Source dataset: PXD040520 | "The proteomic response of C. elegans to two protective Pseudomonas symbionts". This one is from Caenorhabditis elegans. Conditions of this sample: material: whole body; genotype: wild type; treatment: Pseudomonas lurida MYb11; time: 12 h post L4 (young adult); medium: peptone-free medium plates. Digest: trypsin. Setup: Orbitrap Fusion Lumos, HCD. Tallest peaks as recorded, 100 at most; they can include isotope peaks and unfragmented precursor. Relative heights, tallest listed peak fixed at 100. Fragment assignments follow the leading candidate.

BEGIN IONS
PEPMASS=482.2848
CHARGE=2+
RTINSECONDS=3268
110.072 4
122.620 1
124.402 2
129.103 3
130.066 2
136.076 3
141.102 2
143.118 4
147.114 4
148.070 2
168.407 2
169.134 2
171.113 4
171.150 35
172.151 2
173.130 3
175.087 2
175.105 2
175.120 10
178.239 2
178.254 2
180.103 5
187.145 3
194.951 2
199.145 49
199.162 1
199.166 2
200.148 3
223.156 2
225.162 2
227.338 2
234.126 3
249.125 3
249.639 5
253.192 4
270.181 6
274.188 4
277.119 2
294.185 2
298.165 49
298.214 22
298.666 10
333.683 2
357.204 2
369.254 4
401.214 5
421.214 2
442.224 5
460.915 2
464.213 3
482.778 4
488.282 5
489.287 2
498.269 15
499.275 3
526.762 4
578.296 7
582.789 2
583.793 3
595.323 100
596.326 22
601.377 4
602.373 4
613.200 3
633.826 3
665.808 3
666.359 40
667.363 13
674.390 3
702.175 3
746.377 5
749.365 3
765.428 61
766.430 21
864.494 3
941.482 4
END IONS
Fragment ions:
175.12: y1 +R
401.21: y3 +PE
498.27: y4 +P
249.64: y4^2+
595.32: y5 +P
298.17: y5^2+
666.36: y6 +A
333.68: y6^2+
765.43: y7 +V
864.49: y8 +V
199.15: b2 +VV
298.21: b3 +V
369.25: b4 +A
578.30: y5-NH3
171.15: a2
143.12: int VA-CO
171.11: int VA
270.18: int VVA
200.15: b2 M+1
298.67: y5^2+ M+1
499.28: y4 M+1
596.33: y5 M+1
667.36: y6 M+1
766.43: y7 M+1
Best candidate: VVVAPPPER, 99%
Elemental formula: C44H74N12O12; Theoretical neutral mass: 962.5549 Da; Matched intensity: 77%; Source protein: Alpha-actinin, sarcomeric (atn-1, Q23158); Taxon: Caenorhabditis elegans; Measured neutral mass: 962.555 Da